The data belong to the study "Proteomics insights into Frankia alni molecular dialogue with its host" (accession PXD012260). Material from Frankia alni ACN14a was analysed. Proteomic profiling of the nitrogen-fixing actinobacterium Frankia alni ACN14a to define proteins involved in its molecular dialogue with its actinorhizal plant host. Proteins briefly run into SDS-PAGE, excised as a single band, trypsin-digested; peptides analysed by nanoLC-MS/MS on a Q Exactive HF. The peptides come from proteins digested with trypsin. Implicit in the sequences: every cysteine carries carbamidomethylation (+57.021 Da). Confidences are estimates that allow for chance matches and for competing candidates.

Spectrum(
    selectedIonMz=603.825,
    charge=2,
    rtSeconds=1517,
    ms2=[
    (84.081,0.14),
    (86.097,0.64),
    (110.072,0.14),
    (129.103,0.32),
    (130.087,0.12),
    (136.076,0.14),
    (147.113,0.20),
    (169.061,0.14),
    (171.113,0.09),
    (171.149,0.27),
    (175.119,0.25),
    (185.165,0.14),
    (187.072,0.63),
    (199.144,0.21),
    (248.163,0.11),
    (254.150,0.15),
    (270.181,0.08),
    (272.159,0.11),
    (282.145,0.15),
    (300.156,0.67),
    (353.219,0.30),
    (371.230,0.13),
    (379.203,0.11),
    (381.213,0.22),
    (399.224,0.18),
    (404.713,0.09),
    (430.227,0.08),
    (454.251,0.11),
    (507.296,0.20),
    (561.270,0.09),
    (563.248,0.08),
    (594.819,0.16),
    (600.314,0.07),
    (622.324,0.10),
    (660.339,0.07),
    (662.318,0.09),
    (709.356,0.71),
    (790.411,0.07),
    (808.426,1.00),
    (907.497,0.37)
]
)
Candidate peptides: {"EGLVVSDKMTK": "99%"}
Modifications: none
Molecular formula: C51H91N13O18S
Backbone bonds with an ion: 9 of 10
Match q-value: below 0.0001
Organism: Frankia alni
Observed mass: 1205.635 Da
Order not shown by the fragments: E1-G2
What each peak is: 808.426 [y7+]; 709.356 [y6+]; 300.156 [b3+]; 86.097 [imm(L/I)]; 187.072 [b2+]; 907.497 [y8+]; 129.103 [y1-H2O+]; 171.149 [int. VV-CO]; 381.213 [b4-H2O+]; 199.144 [int. VV]; 507.296 [y4+]; 147.113 [y1+]; 399.224 [b4+]; 594.819 [precursor-H2O++]; 282.145 [b3-H2O+]; 169.061 [b2-H2O+]; 84.081 [imm(K-NH3)]; 371.230 [a4+]; 130.087 [y1-NH3+]; 248.163 [y2+]; 272.159 [a3+]; 379.203 [y3+]; 454.251 [y8++]; 622.324 [y5+]; 171.113 [int. GL]; 404.713 [y7++]; 270.181 [int. GLV]; 790.411 [y7-H2O+]